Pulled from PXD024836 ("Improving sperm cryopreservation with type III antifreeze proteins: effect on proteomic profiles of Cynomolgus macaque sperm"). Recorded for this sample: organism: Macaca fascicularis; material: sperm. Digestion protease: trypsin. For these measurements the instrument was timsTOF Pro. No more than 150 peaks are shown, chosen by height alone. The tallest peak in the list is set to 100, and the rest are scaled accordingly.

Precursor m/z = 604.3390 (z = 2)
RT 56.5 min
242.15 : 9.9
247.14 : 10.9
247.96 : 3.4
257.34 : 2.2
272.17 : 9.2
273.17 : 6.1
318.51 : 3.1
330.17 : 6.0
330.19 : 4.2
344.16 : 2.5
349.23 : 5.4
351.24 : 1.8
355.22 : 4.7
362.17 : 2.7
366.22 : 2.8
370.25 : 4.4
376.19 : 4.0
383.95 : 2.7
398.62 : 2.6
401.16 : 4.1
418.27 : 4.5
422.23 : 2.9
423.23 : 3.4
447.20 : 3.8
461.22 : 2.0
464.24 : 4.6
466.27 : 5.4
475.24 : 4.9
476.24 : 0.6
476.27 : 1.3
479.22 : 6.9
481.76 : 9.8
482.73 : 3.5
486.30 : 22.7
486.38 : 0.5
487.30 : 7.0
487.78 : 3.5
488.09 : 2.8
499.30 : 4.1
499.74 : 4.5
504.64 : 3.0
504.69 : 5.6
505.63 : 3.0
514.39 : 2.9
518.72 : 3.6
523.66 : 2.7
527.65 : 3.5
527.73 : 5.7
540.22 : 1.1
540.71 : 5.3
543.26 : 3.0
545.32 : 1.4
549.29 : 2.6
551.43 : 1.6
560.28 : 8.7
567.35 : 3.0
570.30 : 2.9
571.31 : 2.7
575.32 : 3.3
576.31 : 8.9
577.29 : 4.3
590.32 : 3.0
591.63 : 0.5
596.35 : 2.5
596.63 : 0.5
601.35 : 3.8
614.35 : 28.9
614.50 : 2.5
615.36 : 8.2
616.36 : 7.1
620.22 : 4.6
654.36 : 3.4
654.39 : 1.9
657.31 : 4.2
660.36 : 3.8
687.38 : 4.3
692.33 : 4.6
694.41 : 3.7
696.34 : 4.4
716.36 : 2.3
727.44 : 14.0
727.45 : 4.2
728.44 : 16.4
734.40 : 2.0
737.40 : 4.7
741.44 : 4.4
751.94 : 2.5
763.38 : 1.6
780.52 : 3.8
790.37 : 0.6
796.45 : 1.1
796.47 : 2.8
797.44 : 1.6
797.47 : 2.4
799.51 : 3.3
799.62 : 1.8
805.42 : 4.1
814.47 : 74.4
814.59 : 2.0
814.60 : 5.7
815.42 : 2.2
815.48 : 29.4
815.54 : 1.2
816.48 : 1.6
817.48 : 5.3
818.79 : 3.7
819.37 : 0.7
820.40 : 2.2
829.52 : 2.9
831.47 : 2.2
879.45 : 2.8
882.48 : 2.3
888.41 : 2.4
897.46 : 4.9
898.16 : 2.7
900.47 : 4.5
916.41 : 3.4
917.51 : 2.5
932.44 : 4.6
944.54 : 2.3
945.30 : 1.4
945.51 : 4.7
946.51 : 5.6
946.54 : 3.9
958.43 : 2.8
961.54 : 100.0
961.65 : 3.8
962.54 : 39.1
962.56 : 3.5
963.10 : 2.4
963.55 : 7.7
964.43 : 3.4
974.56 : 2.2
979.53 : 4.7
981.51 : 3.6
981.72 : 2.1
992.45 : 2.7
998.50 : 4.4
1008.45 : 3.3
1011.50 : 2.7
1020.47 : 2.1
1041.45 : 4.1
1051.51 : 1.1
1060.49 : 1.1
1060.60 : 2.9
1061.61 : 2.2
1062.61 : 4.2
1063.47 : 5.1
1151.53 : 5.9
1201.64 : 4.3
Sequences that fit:
* FVFSLQTIPR (0.99)
Modified residues: none; Formula: C58H90N14O14; Calculated monoisotopic mass: 1206.6761 Da; Precursor error: -10.5 ppm; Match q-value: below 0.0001; Measured neutral mass: 1206.663 Da; Stretches of unproven order: T7-I8, P9-R10
Peak labels: y8 at 961.54, y7 at 814.47, y8 isotope at 962.54, y5 at 614.35, y4 at 486.30, y6 at 727.44, b2 at 247.14, int(LQ) at 242.15, y2 at 272.17, b5-H2O at 576.31, y5 isotope at 615.36, y6-H2O^2 at 355.22, b7-H2O at 805.42, b3-H2O at 376.19, y9 at 1060.60, a3 at 366.22, y7-H2O at 796.47, y5-H2O at 596.35, y7-H2O isotope at 797.47, y7-NH3 at 797.44, int(FSLQ) at 476.24